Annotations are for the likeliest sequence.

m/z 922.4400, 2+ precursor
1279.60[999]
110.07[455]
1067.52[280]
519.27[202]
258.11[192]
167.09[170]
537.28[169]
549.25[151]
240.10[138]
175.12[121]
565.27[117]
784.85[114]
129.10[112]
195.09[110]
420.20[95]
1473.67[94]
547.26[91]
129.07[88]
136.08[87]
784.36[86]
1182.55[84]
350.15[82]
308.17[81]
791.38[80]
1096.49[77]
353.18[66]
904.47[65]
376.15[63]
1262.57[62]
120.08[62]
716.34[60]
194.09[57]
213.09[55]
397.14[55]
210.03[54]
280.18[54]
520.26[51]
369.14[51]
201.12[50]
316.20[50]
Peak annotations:
175.12 y1 +R
420.20 y3 +MN
549.25 y4 +E
791.38 y6 +LE
1067.52 y8 +YI
1182.55 y9 +D
1279.60 y10 +P
1473.67 y12 +GH
258.11 b2 +EQ
565.27 b5 +IGH
1262.57 y10-NH3
240.10 b2-H2O
353.18 b3-H2O
547.26 b5-H2O
537.28 a5
167.09 internal GH-CO
195.09 internal GH
213.09 internal PD
308.17 internal IGH
350.15 internal HPD
376.15 internal PDY
110.07 H immonium
136.08 Y immonium
Proposed sequence: EQIGHPDYILEEMNR
Confidence: firm
Runners-up: none found
Share of listed intensity explained: 75% | From protein: Membrane metallo-endopeptidase-like 1 (MMEL1, Q495T6) | Location: 506-520 | Species: Homo sapiens | Observed mass: 1842.865 Da | Residues whose order the peaks leave open: E1-Q2, G4-H5, Y8-I9, L10-E11, M13-N14

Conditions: Organism(s): Homo sapiens. Sample details: material: ejaculated spermatozoa. The peptides result from digestion with trypsin. Fragmentation type: HCD.